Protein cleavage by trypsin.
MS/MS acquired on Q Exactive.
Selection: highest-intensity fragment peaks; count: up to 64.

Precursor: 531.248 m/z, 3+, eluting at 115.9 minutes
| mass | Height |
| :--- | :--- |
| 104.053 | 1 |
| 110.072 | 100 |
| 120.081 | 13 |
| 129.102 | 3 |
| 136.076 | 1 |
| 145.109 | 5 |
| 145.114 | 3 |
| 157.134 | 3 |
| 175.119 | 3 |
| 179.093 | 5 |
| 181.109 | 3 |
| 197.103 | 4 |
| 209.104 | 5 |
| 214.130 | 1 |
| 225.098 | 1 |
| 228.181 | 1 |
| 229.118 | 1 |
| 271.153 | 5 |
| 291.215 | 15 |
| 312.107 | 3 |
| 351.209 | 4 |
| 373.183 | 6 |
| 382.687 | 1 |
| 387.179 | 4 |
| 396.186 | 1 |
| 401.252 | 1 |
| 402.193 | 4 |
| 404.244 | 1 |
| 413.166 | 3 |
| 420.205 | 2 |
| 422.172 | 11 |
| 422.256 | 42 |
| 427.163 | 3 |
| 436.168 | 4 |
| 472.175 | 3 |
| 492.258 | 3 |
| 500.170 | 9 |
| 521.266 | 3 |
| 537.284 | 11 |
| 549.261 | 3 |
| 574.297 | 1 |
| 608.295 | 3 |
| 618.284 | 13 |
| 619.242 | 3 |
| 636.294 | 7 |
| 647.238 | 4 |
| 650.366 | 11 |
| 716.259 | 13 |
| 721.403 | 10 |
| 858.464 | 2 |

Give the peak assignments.
y1 +K(+144.10) 291.215; y2 +M 422.256; y3 +D 537.284; y4 +L 650.366; y5 +A 721.403; y6 +H 858.464; b1 +(+144.10)-S(+79.97) 312.107; b3 +GM 500.170; b4 +F 647.238; b6(2+) +SH 436.168; y2-H2O 404.244; b2-H3PO4 271.153; b3-H3PO4 402.193; b4-H3PO4 549.261; b5-H3PO4 636.294; b5-H2O 716.259; b6-H3PO4(2+) 387.179; b6-H2O(2+) 427.163; a3 472.175; a4 619.242; int HA-CO 181.109; int SH-CO 197.103; int HA 209.104; int SH 225.098; int LD 229.118; Imm-M 104.053; Imm-H 110.072; Imm-F 120.081; cleaved tag 145.109

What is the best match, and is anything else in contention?
(+144.10)-S(+79.97)GMFSHALDMK(+144.10)
Match confidence: 0.99

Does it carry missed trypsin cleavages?
No, none.

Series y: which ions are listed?
y1, y2, y3, y4, y5 and y6.